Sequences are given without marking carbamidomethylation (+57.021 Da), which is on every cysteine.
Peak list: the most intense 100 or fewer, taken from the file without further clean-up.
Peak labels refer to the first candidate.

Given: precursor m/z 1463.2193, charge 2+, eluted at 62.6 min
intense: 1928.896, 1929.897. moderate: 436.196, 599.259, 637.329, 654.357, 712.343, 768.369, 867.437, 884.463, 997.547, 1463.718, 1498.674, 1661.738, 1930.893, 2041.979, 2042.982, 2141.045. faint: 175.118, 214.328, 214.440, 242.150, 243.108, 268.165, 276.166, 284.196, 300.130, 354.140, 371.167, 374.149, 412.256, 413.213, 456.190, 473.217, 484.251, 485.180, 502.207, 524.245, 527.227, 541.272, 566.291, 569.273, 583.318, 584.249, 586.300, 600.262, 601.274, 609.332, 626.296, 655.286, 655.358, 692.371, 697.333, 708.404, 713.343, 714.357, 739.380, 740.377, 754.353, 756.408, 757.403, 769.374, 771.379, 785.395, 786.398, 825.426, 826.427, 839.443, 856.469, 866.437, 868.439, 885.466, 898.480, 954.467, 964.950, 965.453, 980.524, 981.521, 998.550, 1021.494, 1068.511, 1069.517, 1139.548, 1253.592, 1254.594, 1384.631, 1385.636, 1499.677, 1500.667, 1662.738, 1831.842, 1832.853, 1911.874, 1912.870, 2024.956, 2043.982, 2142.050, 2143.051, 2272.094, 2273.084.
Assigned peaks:
ion	m/z
y1 +R	175.118
y2 +T	276.166
y3 +C	436.196
y4 +Y	599.259
y5 +L	712.343
y6 +I	825.426
y7 +E	954.467
y8 +N	1068.511
y9 +A	1139.548
y10 +N	1253.592
y11 +M	1384.631
y12 +N	1498.674
y13 +Y	1661.738
y14 +K[+42.0106]	1831.842
y15 +P	1928.896
y15^2+	964.950
y16 +L	2041.979
y16^2+	1021.494
y17 +V	2141.045
y18 +M	2272.094
b3 +GII	284.196
b4 +Q	412.256
b6 +GN	583.318
b7 +A	654.357
b8 +M	785.395
b9 +V	884.463
b10 +L	997.547
y15-17	1911.874
y16-17	2024.956
b6-17	566.291
b7-17	637.329
b8-17	768.369
b9-17	867.437
b10-17	980.524
a8	757.403
a9	856.469
IQ internal	242.150
GNA internal	243.108
PK[+42.0106] internal	268.165
QGN internal	300.130
QGNA internal	371.167
GNAM internal	374.149
IQGN internal	413.213
y4 isotope	600.262
b7 isotope	655.358
y5 isotope	713.343
b8-17 isotope	769.374
b8 isotope	786.398
y6 isotope	826.427
b9-17 isotope	868.439
b9 isotope	885.466
y15^2+ isotope	965.453
b10-17 isotope	981.521
b10 isotope	998.550
y8 isotope	1069.517
y10 isotope	1254.594
y11 isotope	1385.636
y12 isotope	1499.677
y13 isotope	1662.738
y14 isotope	1832.853
y15-17 isotope	1912.870
y15 isotope	1929.897
y15 2nd isotope	1930.893
y16 isotope	2042.982
y16 2nd isotope	2043.982
y17 isotope	2142.050
y17 2nd isotope	2143.051
y18 isotope	2273.084
Likeliest peptide: GIIQGNAMVLPK[+42.0106]YNMNANEILYCTR, highly likely
Calculated mass: 2924.4347 Da
Mass error: -3.6 ppm
Intensity explained: 83%
Bonds covered: 21 of 24
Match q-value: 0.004
Order taken from the database: G1-I3, G5-N6

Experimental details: Conditions of this sample: organism: Brassica napus; material: rapeseed protein isolate; extract: alkaline extraction, acid precipitation, soluble at pH 7.2, ultrafiltration 3 kDa. Digestion: trypsin. The spectra come from Orbitrap Exploris 480, and fragmentation was by HCD.